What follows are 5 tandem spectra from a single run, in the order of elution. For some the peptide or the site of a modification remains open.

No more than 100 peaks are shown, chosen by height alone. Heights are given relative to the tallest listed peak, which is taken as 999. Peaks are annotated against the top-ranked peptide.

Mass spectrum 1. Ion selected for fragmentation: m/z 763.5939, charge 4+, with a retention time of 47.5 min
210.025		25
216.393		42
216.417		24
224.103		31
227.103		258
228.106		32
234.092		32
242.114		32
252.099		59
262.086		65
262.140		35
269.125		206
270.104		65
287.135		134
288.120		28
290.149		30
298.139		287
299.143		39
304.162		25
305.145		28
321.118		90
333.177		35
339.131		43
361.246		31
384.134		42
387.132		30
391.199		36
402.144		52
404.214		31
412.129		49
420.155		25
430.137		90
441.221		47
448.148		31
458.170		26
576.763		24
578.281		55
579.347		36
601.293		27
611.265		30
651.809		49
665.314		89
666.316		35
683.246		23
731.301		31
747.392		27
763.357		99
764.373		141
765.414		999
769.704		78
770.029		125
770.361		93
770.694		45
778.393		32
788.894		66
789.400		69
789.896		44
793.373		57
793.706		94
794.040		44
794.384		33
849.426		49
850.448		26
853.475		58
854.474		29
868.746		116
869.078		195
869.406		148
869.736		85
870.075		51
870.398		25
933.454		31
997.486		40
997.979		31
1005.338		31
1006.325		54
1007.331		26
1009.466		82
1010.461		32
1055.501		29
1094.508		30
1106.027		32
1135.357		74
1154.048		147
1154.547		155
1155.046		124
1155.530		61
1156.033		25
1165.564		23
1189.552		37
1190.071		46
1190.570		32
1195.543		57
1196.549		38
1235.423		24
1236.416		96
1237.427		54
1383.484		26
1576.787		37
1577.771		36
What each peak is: 304.16 is y2, 441.22 is y3, 578.28 is y4, 665.31 is y5, 778.39 is y6, 849.43 is y7, 1009.47 is y8, 1195.54 is y9, 1576.79 is y12, 788.89 is y12(2+), 997.49 is y15(2+), 1154.05 is y18(2+), 769.70 is y18(3+), 1189.55 is y19(2+), 793.37 is y19(3+), 868.75 is y21(3+), 288.12 is b3, 448.15 is b4, 287.14 is y2-NH3, 270.10 is b3-H2O, 430.14 is b4-H2O, 420.16 is a4, 298.14 is internal-PEA, 387.13 is internal-C(cam)PE, 458.17 is internal-C(cam)PEA, 611.27 is internal-PEAPTD, 731.30 is internal-PTDEC(cam)K, 299.14 is internal-PEA isotope, 666.32 is y5 isotope, 789.40 is y12(2+) isotope, 789.90 is y12(2+) 2nd isotope, 793.71 is y19(3+) isotope, 794.04 is y19(3+) 2nd isotope, 869.08 is y21(3+) isotope, 869.41 is y21(3+) 2nd isotope, 869.74 is y21(3+) 3rd isotope, 997.98 is y15(2+) isotope, 1010.46 is y8 isotope, 1154.55 is y18(2+) isotope, 1155.05 is y18(2+) 2nd isotope, 1196.55 is y9 isotope
First choice: EGTC(cam)PEAPTDEC(cam)KPVK(cam)WC(cam)ALSHHER
Reliability: 0.70

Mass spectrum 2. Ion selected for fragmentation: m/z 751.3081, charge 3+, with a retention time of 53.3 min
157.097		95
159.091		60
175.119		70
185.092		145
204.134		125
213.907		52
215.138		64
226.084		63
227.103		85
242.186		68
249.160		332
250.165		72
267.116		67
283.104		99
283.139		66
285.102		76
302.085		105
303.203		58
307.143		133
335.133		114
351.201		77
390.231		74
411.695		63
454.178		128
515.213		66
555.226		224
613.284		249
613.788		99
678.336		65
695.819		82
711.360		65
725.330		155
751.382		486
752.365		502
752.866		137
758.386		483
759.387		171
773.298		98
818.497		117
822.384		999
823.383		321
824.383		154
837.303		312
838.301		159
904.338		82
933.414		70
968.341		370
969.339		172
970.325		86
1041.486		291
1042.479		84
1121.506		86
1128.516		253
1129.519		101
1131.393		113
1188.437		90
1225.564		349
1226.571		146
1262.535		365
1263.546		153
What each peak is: 307.14 is y2, 454.18 is y3, 555.23 is y4, 725.33 is y6, 822.38 is y7, 411.70 is y7(2+), 1121.51 is y10, 837.30 is b7, 968.34 is b8, 758.39 is y7-CH4SO, 933.41 is y8-NH3, 283.14 is internal-QPG, 335.13 is internal-YGN, 759.39 is y7-CH4SO isotope, 823.38 is y7 isotope, 824.38 is y7 2nd isotope, 838.30 is b7 isotope, 969.34 is b8 isotope
First choice: MHSM(diox)NGFMYGNQPGLTM(ox)C(cam)K
Reliability: 0.45
Other possibilities: M(diox)HSMNGFMYGNQPGLTM(ox)C(cam)K 0.40

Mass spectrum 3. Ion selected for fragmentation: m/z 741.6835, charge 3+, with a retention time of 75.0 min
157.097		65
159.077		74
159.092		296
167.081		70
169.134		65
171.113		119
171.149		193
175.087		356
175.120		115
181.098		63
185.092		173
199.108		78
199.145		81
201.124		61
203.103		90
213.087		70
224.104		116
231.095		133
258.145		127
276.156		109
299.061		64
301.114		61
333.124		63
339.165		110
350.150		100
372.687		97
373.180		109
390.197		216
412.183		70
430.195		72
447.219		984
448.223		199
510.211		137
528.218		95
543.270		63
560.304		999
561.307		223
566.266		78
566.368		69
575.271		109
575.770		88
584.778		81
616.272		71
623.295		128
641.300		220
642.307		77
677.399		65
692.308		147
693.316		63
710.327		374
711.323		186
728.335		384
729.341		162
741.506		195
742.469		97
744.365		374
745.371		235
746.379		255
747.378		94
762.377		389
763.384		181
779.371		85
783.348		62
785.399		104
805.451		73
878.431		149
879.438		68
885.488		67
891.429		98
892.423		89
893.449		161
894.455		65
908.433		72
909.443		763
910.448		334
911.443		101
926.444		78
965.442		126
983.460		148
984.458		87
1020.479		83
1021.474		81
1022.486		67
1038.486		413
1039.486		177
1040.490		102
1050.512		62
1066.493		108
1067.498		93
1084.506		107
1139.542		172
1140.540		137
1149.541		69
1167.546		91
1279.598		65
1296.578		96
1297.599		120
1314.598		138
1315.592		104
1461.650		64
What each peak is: 276.16 is y2, 390.20 is y3, 447.22 is y4, 560.30 is y5, 762.38 is y6, 909.44 is y7, 1038.49 is y8, 1139.54 is y9, 1297.60 is y11, 528.22 is b5, 641.30 is b6, 728.34 is b7, 926.44 is b9, 983.46 is b10, 1084.51 is b11, 1314.60 is b13, 1461.65 is b14, 258.15 is y2-H2O, 430.20 is y4-NH3, 543.27 is y5-NH3, 744.37 is y6-H2O, 372.69 is y6-H2O(2+), 373.18 is y6-NH3(2+), 891.43 is y7-H2O, 1020.48 is y8-H2O, 1279.60 is y11-H2O, 783.35 is y14-NH3(2+), 510.21 is b5-H2O, 623.30 is b6-H2O, 710.33 is b7-H2O, 908.43 is b9-H2O, 965.44 is b10-H2O, 1066.49 is b11-H2O, 1167.55 is b12-H2O, 1296.58 is b13-H2O, 159.08 is a2, 157.10 is internal-SP-CO, 167.08 is internal-SP-H2O, 171.11 is internal-LG, 181.10 is internal-PT-H2O, 185.09 is internal-SP, 199.11 is internal-PT, 201.12 is internal-LS, 203.10 is internal-TT, 301.11 is internal-GNE, 350.15 is internal-FW(ox), 159.09 is W immonium, 448.22 is y4 isotope, 561.31 is y5 isotope, 642.31 is b6 isotope, 711.32 is b7-H2O isotope, 729.34 is b7 isotope, 745.37 is y6-H2O isotope, 763.38 is y6 isotope, 910.45 is y7 isotope, 911.44 is y7 2nd isotope, 984.46 is b10 isotope, 1021.47 is y8-H2O isotope, 1022.49 is y8-H2O 2nd isotope, 1039.49 is y8 isotope, 1040.49 is y8 2nd isotope, 1067.50 is b11-H2O isotope, 1140.54 is y9 isotope, 1315.59 is b13 isotope
First choice: EGFGHLSPTGTTEFW(ox)LGNEK
Reliability: 0.90
Modifications: oxidation on W15; Matched intensity: 75%

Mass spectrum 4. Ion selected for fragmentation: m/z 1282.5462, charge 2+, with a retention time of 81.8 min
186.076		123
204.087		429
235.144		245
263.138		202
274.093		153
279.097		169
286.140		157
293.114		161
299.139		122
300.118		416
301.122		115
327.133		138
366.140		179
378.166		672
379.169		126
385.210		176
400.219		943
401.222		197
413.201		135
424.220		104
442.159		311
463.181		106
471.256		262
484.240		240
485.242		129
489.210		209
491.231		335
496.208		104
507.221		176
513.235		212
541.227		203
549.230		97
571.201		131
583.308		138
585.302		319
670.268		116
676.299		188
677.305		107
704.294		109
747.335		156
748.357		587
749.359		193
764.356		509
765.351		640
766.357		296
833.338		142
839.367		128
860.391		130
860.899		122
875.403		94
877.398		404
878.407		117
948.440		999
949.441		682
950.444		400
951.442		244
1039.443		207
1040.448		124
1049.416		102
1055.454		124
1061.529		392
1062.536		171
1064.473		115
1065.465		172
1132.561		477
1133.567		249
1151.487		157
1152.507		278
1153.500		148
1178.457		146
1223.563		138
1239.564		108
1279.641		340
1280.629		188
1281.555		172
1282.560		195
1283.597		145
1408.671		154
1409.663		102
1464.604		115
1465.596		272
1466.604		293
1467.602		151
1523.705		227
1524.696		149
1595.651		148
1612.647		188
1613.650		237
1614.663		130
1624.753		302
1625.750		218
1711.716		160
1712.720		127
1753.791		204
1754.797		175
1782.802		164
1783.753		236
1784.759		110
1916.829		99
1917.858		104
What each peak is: no ion series assigned
First choice: none found

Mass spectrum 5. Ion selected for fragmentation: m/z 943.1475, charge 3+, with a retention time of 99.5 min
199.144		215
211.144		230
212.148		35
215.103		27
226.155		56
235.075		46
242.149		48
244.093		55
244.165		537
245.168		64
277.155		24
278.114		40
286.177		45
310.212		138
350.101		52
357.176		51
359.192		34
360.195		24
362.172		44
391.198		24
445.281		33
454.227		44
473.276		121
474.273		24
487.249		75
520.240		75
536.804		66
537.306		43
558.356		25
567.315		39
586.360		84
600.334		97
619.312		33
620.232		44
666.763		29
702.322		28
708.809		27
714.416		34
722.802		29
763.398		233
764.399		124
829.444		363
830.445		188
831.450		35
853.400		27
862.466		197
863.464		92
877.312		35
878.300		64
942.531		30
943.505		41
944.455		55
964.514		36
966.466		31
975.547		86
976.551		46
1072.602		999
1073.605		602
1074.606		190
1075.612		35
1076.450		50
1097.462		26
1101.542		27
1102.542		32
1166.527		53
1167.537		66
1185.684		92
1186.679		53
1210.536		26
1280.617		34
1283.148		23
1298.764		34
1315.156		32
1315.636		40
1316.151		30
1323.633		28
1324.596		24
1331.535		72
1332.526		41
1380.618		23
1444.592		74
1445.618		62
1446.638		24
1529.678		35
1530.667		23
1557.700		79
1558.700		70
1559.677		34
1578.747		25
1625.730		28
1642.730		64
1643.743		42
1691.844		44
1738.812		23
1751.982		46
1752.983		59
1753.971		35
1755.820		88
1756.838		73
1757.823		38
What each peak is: 244.17 is y2, 359.19 is y3, 487.25 is y4, 600.33 is y5, 763.40 is y6, 862.47 is y7, 975.55 is y8, 1072.60 is y9, 536.80 is y9(2+), 1185.68 is y10, 1298.76 is y11, 714.42 is y12(2+), 1751.98 is y15, 1315.16 is y22(2+), 199.14 is b2, 286.18 is b3, 1642.73 is b14, 1755.82 is b15, 226.16 is y2-H2O, 1283.15 is y22-CH4SO(2+), 1578.75 is b14-CH4SO, 1738.81 is b15-NH3, 211.14 is internal-PL, 235.08 is internal-SM(ox), 242.15 is internal-IQ, 244.09 is internal-NE, 277.16 is internal-YI, 310.21 is internal-PLV, 350.10 is internal-SM(ox)D, 357.18 is internal-LNE, 454.23 is internal-PLNE, 473.28 is internal-PLVY, 520.24 is internal-YIQD, 567.32 is internal-PLNEL, 586.36 is internal-PLVYI, 212.15 is internal-PL isotope, 245.17 is y2 isotope, 537.31 is y9(2+) isotope, 764.40 is y6 isotope, 863.46 is y7 isotope, 976.55 is y8 isotope, 1073.61 is y9 isotope, 1074.61 is y9 2nd isotope, 1075.61 is y9 3rd isotope, 1186.68 is y10 isotope, 1643.74 is b14 isotope, 1752.98 is y15 isotope
First choice: VVSM(ox)DEN(deam)FHPLNELIPLVYIQDPK
Reliability: 0.80
Other possibilities: VVSM(ox)DENFHPLN(deam)ELIPLVYIQDPK 0.10

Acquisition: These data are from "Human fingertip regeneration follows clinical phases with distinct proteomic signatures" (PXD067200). The sample comes from Homo sapiens. Human fingertip amputations were treated with a silicone finger cap with a reservoir from which wound fluid was collected at regular intervals during regeneration. Wound fluid proteomes were profiled by gel-based LC-MS/MS to characterize four clinically defined regeneration phases (coagulation, hypergranulation, proliferation, epithelialization). Each wound fluid sample was separated on a gel and cut into several regions that were measured separately. Wound fluid proteins separated by gel; gel regions excised, reduced, alkylated, in-gel trypsin digested; retention time peptide standards spiked; nano-LC with trap column, 90 min gradient; Q Exactive HF data-dependent acquisition, label-free. Sample details: material: wound fluid; clinical group: fingertip amputation wound; treatment: silicone finger cap. The protease used was trypsin. Instrument = Q Exactive HF.